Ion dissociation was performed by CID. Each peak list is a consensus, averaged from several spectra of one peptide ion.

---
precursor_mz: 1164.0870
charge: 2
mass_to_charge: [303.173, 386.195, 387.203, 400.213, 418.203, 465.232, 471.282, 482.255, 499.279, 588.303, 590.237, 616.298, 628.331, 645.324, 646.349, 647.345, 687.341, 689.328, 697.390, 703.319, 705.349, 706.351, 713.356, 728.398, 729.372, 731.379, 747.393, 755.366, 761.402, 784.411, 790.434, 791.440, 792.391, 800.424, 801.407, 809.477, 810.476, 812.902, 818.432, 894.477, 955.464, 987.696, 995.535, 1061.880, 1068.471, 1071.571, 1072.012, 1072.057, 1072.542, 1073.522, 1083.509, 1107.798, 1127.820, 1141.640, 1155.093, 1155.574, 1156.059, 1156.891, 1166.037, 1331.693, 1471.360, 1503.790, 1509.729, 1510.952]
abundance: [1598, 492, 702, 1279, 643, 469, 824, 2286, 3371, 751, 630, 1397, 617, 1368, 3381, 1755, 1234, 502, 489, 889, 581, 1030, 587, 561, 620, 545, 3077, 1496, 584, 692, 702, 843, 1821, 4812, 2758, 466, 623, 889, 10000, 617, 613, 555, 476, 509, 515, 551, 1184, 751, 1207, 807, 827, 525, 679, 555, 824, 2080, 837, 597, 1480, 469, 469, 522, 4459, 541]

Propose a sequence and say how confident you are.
{"IATNVFTAPSLEQYFGGLDQR": 0.99}

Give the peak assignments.
303.173 = y2, 386.195 = internal ATNV, 400.213 = b4, 418.203 = y3, 471.282 = a5, 482.255 = b5-NH3, 499.279 = b5, 588.303 = y5, 628.331 = b6-H2O, 645.324 = y6, 646.349 = b6, 647.345 = b6 isotope, 747.393 = b7, 755.366 = y13 2+, 790.434 = a8, 792.391 = y7, 800.424 = b8-H2O, 801.407 = b8-NH3, 818.432 = b8, 955.464 = y8, 1072.012 = y19 2+, 1083.509 = y9, 1155.574 = precursor-NH3 2+, 1156.059 = precursor-NH3 2+ isotope, 1509.729 = y13